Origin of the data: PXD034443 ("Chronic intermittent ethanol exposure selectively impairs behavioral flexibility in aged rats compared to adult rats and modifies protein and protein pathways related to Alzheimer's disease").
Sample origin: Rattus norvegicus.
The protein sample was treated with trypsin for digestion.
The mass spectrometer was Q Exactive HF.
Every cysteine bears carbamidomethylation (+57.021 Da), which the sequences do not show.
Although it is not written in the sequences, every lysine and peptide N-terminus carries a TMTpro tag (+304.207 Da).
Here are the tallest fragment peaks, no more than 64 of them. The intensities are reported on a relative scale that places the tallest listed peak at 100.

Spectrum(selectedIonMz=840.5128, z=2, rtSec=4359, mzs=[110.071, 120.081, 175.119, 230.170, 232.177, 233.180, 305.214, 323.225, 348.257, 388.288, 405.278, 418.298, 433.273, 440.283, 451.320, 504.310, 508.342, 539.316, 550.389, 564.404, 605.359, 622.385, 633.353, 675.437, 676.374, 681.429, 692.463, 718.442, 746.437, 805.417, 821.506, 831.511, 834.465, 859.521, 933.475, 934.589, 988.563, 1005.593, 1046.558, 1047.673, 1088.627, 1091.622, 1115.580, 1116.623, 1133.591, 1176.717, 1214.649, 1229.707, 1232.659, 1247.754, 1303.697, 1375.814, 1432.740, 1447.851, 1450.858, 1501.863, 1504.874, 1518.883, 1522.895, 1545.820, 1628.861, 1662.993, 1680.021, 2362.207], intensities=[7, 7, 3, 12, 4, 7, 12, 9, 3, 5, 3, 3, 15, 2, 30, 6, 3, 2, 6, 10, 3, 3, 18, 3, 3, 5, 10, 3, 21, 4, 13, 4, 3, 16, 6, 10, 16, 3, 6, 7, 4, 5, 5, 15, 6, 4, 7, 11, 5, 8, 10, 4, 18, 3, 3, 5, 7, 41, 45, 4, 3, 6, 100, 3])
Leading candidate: QAELLEQLK
ID confidence: 99%
Modifications: only the fixed ones
Mass error: -0.2 ppm
Cleavages seen: 8 of 8
Source protein: GRIP and coiled-coil domain-containing protein 2 (Gcc2, D3ZZL9)
Protein positions: 162-170
Species: Rattus norvegicus
Order not fixed by the main ion series: none
Assigned peaks: intact tag 305.214, a1 405.278, b1 433.273, y1 451.320, b2 504.310, y2 564.404, a3 605.359, b3 633.353, y3-NH3 675.437, y3 692.463, a4 718.442, b4 746.437, y4 821.506, prec-H2O^2+ 831.511, b5 859.521, y5 934.589, b6 988.563, y6 1047.673, a7 1088.627, b7 1116.623, y7 1176.717, b8 1229.707, y8 1247.754, prec 1680.021